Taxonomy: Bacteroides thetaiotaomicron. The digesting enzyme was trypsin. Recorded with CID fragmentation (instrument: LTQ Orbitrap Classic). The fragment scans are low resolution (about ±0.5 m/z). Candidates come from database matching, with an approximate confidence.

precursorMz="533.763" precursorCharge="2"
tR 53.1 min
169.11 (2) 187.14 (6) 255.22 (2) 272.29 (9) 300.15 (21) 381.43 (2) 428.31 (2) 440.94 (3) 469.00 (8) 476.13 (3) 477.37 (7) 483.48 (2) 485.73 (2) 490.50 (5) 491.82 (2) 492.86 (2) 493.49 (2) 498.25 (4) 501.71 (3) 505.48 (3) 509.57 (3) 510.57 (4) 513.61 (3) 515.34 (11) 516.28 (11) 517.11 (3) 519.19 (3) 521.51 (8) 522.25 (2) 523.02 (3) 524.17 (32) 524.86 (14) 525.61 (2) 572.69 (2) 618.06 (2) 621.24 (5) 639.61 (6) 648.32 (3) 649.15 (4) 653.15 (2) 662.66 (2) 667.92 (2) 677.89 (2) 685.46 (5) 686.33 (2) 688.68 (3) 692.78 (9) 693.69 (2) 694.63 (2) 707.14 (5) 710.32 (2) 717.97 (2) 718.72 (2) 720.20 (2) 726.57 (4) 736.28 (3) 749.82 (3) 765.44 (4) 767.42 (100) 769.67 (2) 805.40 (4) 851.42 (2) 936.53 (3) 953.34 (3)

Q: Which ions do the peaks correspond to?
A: {"381.43": "y(3) +FSK", "767.42": "y(7)", "300.15": "b(2) +LW", "428.31": "b(4) +GA", "936.53": "y(8)-NH3", "272.29": "a(2)", "524.86": "prec-H2O++"}

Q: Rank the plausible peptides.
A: LWGAEEFSK
Match confidence: 99%

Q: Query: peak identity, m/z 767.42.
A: m/z 767.42 corresponds to y(7), i.e. the last 7 residues (GAEEFSK), charge 1+.

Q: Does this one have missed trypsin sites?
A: No missed sites.

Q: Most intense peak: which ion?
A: Ion y(7) is the peak at m/z 767.42: the last 7 residues (GAEEFSK), charge 1+.

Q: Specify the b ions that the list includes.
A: b2 and b4.